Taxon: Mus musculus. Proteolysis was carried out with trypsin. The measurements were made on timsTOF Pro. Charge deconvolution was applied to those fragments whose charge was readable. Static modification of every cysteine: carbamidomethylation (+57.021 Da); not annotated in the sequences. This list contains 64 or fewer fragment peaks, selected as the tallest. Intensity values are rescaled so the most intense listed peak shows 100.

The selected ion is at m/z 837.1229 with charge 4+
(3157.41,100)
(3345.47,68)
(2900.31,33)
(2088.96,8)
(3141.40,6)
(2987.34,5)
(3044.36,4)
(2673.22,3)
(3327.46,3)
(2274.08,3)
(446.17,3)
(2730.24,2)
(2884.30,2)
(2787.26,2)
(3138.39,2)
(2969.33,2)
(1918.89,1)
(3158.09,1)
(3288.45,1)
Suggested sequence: GM(ox)PGSP(ox)GGP(ox)GNDGKP(ox)GPPGSQGESGRP(ox)GP(ox)P(ox)GPSGPR
How sure: very low
Competing matches: GM(ox)PGSP(ox)GGP(ox)GNDGKP(ox)GPP(ox)GSQGESGRPGP(ox)P(ox)GPSGPR, very low; GM(ox)PGSP(ox)GGP(ox)GNDGKP(ox)GP(ox)P(ox)GSQGESGRPGPP(ox)GPSGPR, very low; GM(ox)PGSP(ox)GGP(ox)GNDGKP(ox)GP(ox)PGSQGESGRP(ox)GPP(ox)GPSGPR, very low
Explained peaks for the leading candidate:
(3157.41,100) ?
(3345.47,68) precursor+
(2900.31,33) y31+
(2088.96,8) y22+
(3141.40,6) y34+
(2987.34,5) y32+
(3044.36,4) y33+
(2673.22,3) y28+
(3327.46,3) ?
(2274.08,3) y24+
(446.17,3) b5+
(2730.24,2) y29+
(2884.30,2) ?
(2787.26,2) y30+
(3138.39,2) ?
(2969.33,2) y32-H2O+
(1918.89,1) y20+
(3158.09,1) ?
(3288.45,1) y35+